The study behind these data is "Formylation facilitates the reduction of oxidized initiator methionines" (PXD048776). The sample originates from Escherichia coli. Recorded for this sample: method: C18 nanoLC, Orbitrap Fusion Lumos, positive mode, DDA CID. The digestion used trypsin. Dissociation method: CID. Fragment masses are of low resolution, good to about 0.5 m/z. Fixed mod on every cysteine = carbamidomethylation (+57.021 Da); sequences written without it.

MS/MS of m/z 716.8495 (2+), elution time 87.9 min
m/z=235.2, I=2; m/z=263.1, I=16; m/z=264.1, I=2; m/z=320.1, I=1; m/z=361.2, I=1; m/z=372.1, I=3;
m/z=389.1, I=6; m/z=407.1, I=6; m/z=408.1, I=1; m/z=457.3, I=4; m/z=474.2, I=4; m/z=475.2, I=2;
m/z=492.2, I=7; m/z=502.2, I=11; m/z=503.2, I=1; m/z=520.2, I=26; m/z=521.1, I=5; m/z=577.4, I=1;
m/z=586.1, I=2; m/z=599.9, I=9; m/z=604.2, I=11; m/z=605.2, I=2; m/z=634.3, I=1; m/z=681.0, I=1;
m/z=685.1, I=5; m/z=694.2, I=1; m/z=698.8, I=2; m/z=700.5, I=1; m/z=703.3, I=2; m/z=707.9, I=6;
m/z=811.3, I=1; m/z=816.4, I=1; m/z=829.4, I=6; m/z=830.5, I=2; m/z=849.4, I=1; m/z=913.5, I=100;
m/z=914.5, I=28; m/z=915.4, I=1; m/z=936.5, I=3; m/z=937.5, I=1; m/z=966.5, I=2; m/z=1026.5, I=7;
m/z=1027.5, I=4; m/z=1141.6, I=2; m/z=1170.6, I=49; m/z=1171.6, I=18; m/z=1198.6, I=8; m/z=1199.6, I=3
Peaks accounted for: 263.1 (y2 +PF); 604.2 (y5 +HGM(ox)); 913.5 (y8 +PLV); 457.3 (y8^2+); 1026.5 (y9 +I); 1198.6 (y11 +GD); 599.9 (y11^2+); 235.2 (b2 +SF); 407.1 (b4 +GD); 520.2 (b5 +I); 829.4 (b8 +PLV); 966.5 (b9 +H); 1170.6 (b11 +GM(ox)); 389.1 (b4-H2O); 502.2 (b5-H2O); 492.2 (a5); 707.9 (p-H2O^2+); 408.1 (b4 M+1); 503.2 (b5-H2O M+1); 521.1 (b5 M+1); 605.2 (y5 M+1); 830.5 (b8 M+1); 914.5 (y8 M+1); 1027.5 (y9 M+1); 1171.6 (b11 M+1); 1199.6 (y11 M+1)
Potential peptides:
#1 SFGDIPLVHGM(ox)PF (confidence 99%)
Modified residues: oxidation on M11
Formula: C67H97N15O18S
Explained intensity: 90%
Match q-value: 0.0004
From protein: PTS system galactitol-specific EIIB component (gatB, P0A436)
Protein positions: 63-75
Species: Escherichia coli
Stretches of unproven order: S1-F2, G3-D4, P6-V8, G10-M11, P12-F13